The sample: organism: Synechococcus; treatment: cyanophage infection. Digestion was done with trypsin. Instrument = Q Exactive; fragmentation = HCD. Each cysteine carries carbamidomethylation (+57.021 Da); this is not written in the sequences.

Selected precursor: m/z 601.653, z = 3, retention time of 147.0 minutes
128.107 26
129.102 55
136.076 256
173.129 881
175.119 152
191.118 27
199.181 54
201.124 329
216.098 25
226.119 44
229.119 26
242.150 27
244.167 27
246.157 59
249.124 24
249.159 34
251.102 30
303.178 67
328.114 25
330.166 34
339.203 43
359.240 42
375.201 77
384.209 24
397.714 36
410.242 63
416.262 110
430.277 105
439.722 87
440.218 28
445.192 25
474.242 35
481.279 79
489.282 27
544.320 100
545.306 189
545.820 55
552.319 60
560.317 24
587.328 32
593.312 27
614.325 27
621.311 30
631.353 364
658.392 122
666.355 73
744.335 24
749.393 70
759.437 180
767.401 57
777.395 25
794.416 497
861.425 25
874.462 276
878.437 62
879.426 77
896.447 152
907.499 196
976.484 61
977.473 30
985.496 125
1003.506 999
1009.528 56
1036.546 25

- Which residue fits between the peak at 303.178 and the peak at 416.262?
  The residue matching the gap of 113.084 is leucine or isoleucine (L/I), residue mass 113.084.

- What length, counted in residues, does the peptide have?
  Length: 16 residues.

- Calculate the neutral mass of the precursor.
  1801.937 Da, which is the difference m/z − 1.00728 multiplied by 3.

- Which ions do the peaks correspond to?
  * 136.076 = Y immonium
* 175.119 = y1
* 303.178 = y2
* 339.203 = internal PQL
* 397.714 = y6(2+)
* 410.242 = b4
* 416.262 = y3
* 481.279 = b5
* 544.320 = y4
* 552.319 = b6
* 614.325 = y5-NH3
* 631.353 = y5
* 666.355 = b7
* 749.393 = b8-H2O
* 767.401 = b8
* 777.395 = y6-NH3
* 794.416 = y6
* 878.437 = b9-H2O
* 879.426 = b9-NH3
* 896.447 = b9
* 907.499 = y7
* 1009.528 = b10
* 1036.546 = y8

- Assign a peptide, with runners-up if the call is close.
  APQLAANTEIYSQLQR
Certainty: almost certain
Another precursor seems to contribute: TVEDTLDAIAR (2+, m/z 602.31): b2 201.124, y2 246.157, b3 330.166, y3 359.240, y4 430.277, b4 445.192, y5 545.306, y6 658.392, y7 759.437, y8 874.462, y9 1003.506